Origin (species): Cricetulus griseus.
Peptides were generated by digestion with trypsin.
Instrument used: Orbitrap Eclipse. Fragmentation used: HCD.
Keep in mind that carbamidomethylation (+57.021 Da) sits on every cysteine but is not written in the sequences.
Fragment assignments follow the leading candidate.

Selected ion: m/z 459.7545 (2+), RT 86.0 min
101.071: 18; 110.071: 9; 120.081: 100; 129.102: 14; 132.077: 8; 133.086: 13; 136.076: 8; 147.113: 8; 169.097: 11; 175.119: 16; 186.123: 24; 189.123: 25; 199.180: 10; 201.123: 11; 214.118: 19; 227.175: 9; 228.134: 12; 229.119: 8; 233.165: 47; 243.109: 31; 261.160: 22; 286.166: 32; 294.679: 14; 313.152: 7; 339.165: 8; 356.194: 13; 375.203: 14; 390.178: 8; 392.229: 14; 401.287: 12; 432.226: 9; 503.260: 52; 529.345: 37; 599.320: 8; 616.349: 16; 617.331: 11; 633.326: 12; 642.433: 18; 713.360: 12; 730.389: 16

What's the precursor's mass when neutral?
A neutral mass of 917.494 Da follows from (m/z − 1.00728) × 2.

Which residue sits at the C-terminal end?
A, that is, alanine.

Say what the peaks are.
189.123 [y2+ +VA] | 261.160 [b2+ +LF] | 375.203 [b3+ +N] | 503.260 [b4+ +Q] | 616.349 [b5+ +I] | 730.389 [b6+ +N] | 599.320 [b5-NH3+] | 713.360 [b6-NH3+] | 233.165 [a2+] | 186.123 [internal NV-CO] | 214.118 [internal NV] | 228.134 [internal IN] | 243.109 [internal NQ] | 356.194 [internal NQI] | 390.178 [internal FNQ] | 101.071 [immonium Q] | 120.081 [immonium F]

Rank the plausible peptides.
* LFNQINVA, confident

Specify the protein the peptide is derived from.
COP9 signalosome complex subunit 5 (Cops5, A0A8C2N1C4), residues 382 to 389 (not unique: other genes encoding it, 1).